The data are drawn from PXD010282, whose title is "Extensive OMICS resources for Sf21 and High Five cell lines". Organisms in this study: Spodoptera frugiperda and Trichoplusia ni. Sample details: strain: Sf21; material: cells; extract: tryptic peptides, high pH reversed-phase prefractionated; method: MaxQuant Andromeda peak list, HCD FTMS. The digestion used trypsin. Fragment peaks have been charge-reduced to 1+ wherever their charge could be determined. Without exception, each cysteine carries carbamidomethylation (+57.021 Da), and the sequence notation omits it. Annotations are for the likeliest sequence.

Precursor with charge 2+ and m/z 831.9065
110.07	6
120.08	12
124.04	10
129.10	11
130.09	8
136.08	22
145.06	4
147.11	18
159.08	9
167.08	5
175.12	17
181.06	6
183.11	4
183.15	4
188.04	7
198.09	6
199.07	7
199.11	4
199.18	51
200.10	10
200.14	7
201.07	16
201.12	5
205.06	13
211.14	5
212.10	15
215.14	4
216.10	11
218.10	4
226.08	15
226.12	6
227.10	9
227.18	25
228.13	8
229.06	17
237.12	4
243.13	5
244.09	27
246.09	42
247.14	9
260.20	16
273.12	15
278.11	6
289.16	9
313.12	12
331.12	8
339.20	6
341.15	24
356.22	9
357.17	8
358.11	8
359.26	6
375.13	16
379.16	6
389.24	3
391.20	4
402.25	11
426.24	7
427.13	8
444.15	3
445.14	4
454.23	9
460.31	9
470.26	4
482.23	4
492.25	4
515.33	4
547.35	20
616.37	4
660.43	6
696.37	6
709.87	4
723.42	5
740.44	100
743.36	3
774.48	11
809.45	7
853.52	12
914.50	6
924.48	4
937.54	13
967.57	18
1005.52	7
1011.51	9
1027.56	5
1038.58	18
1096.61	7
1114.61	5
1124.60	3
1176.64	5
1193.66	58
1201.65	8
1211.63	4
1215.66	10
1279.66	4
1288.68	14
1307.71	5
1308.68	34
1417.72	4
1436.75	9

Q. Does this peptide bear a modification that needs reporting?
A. No, none to report.

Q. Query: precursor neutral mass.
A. Neutral mass = 2 × (m/z − 1.00728) = 1661.798 Da.

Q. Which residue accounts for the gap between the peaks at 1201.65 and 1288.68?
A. The observed gap, 87.03, agrees with the residue mass of serine (S), 87.03.

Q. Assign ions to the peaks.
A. 129.10 [y1-H2O+], 130.09 [y1-NH3+], 136.08 [imm(Y)], 147.11 [y1+], 218.10 [a2+], 229.06 [b2-NH3+], 246.09 [b2+], 260.20 [y2+], 313.12 [int(NES-H2O)], 331.12 [int(NES)], 358.11 [b3-NH3+], 359.26 [y3+], 375.13 [b3+], 379.16 [int(TYN)], 391.20 [int(YNI)], 444.15 [b4-H2O+], 445.14 [b4-NH3+], 460.31 [y4+], 492.25 [int(TYNI)], 547.35 [y5+], 660.43 [y6+], 774.48 [y7+], 937.54 [y8+], 1038.58 [y9+], 1201.65 [y10+], 1288.68 [y11+], 1417.72 [y12+]

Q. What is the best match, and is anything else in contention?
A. MNESYTYNISTVLK
Match confidence: 0.99

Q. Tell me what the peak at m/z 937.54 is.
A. You are looking at y8+ at m/z 937.54, which corresponds to the last 8 residues (YNISTVLK), charge 1+.

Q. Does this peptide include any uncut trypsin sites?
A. It has none.

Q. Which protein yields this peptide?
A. SFRICE_021592 (SFRICE_021592, A0A2H1VEV3, Spodoptera frugiperda), residues 716 to 729 (not unique: other genes encoding it, 1).

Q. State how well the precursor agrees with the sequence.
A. From the calculated m/z, 831.9058, an error of +0.8 ppm follows.